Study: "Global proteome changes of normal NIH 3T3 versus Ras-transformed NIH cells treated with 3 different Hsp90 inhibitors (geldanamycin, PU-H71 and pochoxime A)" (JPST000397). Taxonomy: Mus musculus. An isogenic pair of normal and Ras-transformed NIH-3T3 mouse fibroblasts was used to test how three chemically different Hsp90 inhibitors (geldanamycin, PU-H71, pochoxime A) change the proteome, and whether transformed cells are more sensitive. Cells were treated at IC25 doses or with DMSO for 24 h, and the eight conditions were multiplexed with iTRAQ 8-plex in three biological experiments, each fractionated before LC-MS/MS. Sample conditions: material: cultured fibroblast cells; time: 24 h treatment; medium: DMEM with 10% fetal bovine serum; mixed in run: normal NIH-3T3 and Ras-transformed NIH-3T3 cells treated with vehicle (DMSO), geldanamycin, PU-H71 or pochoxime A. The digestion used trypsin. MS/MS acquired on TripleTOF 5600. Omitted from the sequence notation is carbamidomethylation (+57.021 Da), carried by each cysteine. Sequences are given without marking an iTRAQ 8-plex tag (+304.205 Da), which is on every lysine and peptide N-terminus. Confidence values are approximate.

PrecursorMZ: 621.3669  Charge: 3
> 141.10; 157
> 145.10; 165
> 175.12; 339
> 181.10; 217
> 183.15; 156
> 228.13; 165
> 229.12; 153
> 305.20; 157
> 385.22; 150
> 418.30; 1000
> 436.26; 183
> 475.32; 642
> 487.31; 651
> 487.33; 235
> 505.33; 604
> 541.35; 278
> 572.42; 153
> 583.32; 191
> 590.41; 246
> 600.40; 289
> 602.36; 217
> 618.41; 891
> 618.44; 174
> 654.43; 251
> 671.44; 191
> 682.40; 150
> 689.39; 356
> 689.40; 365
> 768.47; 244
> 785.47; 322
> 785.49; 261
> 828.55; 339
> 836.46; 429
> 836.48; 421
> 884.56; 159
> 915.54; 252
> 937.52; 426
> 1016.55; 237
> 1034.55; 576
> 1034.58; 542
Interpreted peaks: 175.12 -> y1 +R, 602.36 -> y5, 689.39 -> y6 +S, 836.46 -> y7 +F, 937.52 -> y8 +T, 1034.55 -> y9 +P, 418.30 -> b1 +I, 505.33 -> b2 +S, 618.41 -> b3 +L, 828.55 -> b5 +PL, 385.22 -> y3-17, 1016.55 -> y9-18, 487.31 -> b2-18, 600.40 -> b3-18, 590.41 -> a3, 228.13 -> LN internal
Potential peptides:
  ISLPLPTFSSLNLR, 0.99
Mods: only the fixed ones
Molecular formula: C79[13C]7H144N21[15N]O23
Matched intensity: 53%
Cleavages seen: 9 of 13
Stretches of unproven order: P4-L5, S10-L13